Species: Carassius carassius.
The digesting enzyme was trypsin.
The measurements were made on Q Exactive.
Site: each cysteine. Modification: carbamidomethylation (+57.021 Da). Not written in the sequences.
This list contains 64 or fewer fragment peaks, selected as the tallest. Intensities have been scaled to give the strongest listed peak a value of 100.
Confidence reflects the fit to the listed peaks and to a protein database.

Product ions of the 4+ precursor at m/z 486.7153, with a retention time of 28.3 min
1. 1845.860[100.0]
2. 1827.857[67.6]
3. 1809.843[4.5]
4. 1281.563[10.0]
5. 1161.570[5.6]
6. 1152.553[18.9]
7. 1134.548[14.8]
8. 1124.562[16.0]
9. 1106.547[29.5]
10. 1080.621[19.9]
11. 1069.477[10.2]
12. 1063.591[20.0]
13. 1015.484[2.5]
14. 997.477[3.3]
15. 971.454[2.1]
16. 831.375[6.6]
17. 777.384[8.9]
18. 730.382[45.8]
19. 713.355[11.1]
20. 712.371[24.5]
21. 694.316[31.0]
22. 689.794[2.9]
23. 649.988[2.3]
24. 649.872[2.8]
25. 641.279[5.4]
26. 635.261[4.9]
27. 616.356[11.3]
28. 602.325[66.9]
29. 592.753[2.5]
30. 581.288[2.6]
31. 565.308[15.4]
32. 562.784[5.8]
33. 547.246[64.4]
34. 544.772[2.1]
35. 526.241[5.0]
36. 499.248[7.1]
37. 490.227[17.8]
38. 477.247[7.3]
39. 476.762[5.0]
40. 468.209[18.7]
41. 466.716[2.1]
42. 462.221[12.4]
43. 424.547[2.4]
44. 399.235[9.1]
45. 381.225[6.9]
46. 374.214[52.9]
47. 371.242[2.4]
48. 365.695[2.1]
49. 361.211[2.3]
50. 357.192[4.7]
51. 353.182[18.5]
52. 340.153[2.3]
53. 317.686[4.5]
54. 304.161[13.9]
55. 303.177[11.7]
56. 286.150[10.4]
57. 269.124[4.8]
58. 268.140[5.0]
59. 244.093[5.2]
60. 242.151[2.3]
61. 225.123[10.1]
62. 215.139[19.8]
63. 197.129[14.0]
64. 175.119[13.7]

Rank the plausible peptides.
ERLPS(ph)PDHTHFGGEER - confident

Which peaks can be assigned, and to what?
175.119 = y(1), 244.093 = int. GGE, 268.140 = b(2)-H2O, 269.124 = b(2)-NH3, 286.150 = b(2), 304.161 = y(2), 371.242 = a(3), 381.225 = b(3)-H2O, 399.235 = b(3), 462.221 = precursor-H3PO4⁴⁺, 466.716 = y(8)²⁺, 490.227 = y(4), 526.241 = y(9)-H2O²⁺, 547.246 = y(5), 565.308 = b(5)-H3PO4, 592.753 = y(10)²⁺, 641.279 = y(11)²⁺, 694.316 = y(6), 777.384 = b(7)-H3PO4, 831.375 = y(7), 1015.484 = b(9)-H3PO4, 1069.477 = y(9), 1152.553 = b(10)-H3PO4, 1281.563 = y(11)